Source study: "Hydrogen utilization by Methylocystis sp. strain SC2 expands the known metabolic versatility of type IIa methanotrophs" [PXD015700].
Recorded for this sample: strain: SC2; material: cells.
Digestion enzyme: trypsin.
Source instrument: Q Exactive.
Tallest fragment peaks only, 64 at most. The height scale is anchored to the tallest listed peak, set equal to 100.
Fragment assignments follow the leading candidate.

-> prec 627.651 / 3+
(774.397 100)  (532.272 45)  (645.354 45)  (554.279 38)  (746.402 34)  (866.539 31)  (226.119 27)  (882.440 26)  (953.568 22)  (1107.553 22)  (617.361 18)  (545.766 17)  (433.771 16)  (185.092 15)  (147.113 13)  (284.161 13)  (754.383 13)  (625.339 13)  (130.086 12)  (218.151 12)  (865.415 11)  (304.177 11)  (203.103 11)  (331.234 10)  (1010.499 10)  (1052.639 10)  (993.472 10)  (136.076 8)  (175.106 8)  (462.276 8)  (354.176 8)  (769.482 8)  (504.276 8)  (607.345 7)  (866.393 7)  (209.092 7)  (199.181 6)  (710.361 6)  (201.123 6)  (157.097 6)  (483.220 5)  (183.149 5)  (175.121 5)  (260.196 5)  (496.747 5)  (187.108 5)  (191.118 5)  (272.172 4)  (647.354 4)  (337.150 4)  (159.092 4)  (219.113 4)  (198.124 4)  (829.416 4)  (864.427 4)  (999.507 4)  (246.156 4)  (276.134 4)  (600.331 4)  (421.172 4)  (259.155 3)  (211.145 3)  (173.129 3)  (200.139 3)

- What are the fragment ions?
  147.113: y1 +K, 218.151: y2 +A, 331.234: y3 +L, 462.276: y4 +M, 625.339: y5 +Y, 754.383: y6 +E, 882.440: y7 +Q, 1010.499: y8 +Q, 1107.553: y9 +P, 554.279: y9 2+, 304.177: b2 +RF, 532.272: b4 +PM, 645.354: b5 +L, 774.397: b6 +E, 999.507: b8 +PQ, 130.086: y1-NH3, 200.139: y2-H2O, 201.123: y2-NH3, 864.427: y7-H2O, 865.415: y7-NH3, 993.472: y8-NH3, 496.747: y8-H2O 2+, 545.766: y9-NH3 2+, 504.276: a4, 617.361: a5, 746.402: a6, 198.124: internal PQ-CO, 226.119: internal PQ, 354.176: internal PQQ, 421.172: internal QEY, 483.220: internal EPQQ, 136.076: imm. Y

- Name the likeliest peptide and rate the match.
  RFPMLEPQQEYMLAK
Confidence in the match: 99%

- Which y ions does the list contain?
  y1, y2, y3, y4, y5, y6, y7, y8 and y9.

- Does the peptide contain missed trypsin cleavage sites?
  The peptide has 1, after R1.

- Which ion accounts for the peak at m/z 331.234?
  m/z 331.234 represents y3, namely the last 3 residues (LAK), charge 1+.